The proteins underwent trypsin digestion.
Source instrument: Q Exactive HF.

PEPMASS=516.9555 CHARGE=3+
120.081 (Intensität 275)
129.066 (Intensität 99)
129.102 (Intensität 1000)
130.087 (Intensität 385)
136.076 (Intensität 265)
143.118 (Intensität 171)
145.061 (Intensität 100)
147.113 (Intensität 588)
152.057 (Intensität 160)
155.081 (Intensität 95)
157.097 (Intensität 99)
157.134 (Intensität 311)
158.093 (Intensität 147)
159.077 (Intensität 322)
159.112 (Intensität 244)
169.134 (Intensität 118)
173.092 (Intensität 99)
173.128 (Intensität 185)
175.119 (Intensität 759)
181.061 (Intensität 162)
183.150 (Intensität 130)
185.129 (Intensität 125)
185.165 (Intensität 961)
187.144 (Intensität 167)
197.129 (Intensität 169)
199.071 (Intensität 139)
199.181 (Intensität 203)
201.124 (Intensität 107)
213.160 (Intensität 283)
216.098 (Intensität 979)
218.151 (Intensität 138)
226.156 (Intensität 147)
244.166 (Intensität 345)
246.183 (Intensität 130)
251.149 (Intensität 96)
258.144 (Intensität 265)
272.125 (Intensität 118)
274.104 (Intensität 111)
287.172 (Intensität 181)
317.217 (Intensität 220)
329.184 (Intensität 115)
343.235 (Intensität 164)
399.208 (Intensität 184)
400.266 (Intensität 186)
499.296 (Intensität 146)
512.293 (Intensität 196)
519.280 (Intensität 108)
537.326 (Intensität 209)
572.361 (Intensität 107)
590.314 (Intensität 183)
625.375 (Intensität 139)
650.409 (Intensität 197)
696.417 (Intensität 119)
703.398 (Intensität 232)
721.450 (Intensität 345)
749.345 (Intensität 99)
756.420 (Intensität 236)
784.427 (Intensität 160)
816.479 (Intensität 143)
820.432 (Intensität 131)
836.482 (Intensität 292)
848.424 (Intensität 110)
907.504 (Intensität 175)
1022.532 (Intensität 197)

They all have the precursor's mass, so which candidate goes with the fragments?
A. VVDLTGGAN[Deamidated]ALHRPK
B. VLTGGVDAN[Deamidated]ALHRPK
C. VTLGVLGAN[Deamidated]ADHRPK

(B)
The matched b and y ions number 8 for A, 10 for B and 5 for C.

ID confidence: very high, 98%
What each peak is: 129.10 = y1-H2O, 130.09 = y1-NH3, 147.11 = y1, 185.17 = a2, 213.16 = b2, 216.10 = internal TGG, 226.16 = y2-H2O, 244.17 = y2, 272.13 = internal GVD, 329.18 = internal LTGG, 400.27 = y3, 537.33 = y4, 650.41 = y5, 721.45 = y6, 836.48 = y7, 907.50 = y8, 1022.53 = y9